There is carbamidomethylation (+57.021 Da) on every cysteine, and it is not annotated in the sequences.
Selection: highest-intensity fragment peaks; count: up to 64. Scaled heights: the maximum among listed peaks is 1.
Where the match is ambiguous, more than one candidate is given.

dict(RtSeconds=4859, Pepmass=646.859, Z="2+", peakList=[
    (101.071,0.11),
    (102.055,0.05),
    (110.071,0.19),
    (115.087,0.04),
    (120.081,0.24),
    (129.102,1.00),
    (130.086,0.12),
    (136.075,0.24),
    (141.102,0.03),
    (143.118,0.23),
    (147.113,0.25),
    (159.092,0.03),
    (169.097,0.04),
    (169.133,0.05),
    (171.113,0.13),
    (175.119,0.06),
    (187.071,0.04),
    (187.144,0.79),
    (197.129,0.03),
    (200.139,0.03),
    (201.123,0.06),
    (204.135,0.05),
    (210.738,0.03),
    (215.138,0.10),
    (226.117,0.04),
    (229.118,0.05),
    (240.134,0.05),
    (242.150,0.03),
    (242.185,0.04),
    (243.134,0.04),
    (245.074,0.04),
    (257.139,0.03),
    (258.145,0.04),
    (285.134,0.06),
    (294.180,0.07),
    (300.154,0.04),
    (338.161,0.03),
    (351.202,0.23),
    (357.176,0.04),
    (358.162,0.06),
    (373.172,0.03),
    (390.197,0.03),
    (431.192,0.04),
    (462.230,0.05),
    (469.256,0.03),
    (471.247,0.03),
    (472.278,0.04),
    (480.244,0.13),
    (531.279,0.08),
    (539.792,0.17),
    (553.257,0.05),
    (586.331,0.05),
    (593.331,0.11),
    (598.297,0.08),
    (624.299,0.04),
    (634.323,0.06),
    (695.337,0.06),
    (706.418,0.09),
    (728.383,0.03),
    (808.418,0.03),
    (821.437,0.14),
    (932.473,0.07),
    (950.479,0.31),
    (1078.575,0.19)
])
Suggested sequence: TLKEDILEGFK
Confidence: 99%
PTMs: none; Backbone bonds with an ion: 9 of 10; Neutral mass: 1291.703 Da; Residues whose order the peaks leave open: T1-L2
Marked peaks: 102.06 (imm. E), 120.08 (imm. F), 129.10 (y_1-H2O), 130.09 (y_1-NH3), 147.11 (y_1), 187.07 (int EG), 187.14 (a_2), 197.13 (b_2-H2O), 201.12 (int DI-CO), 215.14 (b_2), 229.12 (int DI), 240.13 (int KE-H2O), 242.19 (int LK), 243.13 (int LE), 245.07 (int ED), 258.15 (int KE), 294.18 (y_2), 300.15 (int LEG), 351.20 (y_3), 358.16 (int EDI), 373.17 (int KED), 462.23 (y_4-H2O), 471.25 (int EDIL), 472.28 (b_4), 480.24 (y_4), 531.28 (y_9-NH3++), 539.79 (y_9++), 593.33 (y_5), 706.42 (y_6), 821.44 (y_7), 932.47 (y_8-H2O), 950.48 (y_8), 1078.58 (y_9)

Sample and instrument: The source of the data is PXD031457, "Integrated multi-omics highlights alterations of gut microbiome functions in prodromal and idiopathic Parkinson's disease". Experimental condition: organism: human gut metagenome; material: feces. The proteins had been digested by trypsin. Acquisition was done on Q Exactive HF.